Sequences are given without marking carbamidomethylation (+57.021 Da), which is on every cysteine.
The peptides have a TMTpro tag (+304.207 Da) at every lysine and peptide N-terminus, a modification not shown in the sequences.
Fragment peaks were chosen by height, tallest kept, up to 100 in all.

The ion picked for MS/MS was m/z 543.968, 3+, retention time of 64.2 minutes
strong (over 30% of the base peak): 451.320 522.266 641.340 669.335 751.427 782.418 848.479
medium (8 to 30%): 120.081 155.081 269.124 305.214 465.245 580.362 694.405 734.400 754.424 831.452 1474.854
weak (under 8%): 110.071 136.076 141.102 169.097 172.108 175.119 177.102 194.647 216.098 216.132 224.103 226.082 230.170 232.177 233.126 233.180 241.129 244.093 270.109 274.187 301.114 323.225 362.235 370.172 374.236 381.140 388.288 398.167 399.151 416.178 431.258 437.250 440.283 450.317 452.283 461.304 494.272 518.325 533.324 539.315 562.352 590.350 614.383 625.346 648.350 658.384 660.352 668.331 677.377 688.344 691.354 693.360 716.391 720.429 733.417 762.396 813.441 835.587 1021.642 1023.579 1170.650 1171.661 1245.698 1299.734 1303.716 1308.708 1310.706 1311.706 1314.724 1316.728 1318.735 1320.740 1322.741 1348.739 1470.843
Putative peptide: CGFLPGNEK
Chance of being right: 99%
Other possibilities: none
Modified residues: only the fixed ones
Formula: C60[13C]14H118N14[15N]4O20S
Calculated mass: 1628.8842 Da
Explained intensity: 76%
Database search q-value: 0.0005
Measured neutral mass: 1628.882 Da
Order taken from the database: none
Fragment annotation:
669.335: b3
641.340: a3
848.479: y5
522.266: b2
782.418: b4
751.427: y4
451.320: y1
120.081: immonium F
754.424: a4
831.452: y5-17
694.405: y3
580.362: y2
155.081: internal PG
305.214: whole tag
465.245: b1
269.124: internal PGN
734.400: y4-17
562.352: y2-18
398.167: internal PGNE
677.377: y3-17
494.272: a2
437.250: a1
733.417: y4-18
216.098: internal NE-28
244.093: internal NE
226.082: internal NE-18
301.114: internal GNE

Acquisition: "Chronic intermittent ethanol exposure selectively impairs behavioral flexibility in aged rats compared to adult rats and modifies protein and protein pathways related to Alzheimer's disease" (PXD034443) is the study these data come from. The sample derives from Rattus norvegicus. Conditions of this sample: material: hippocampus; time: young adult (8 weeks old at start); tmt mix: ethanol gavage and water gavage rats; fraction: 9. Cleavage enzyme: trypsin. Tandem mass spectra were obtained on Q Exactive HF.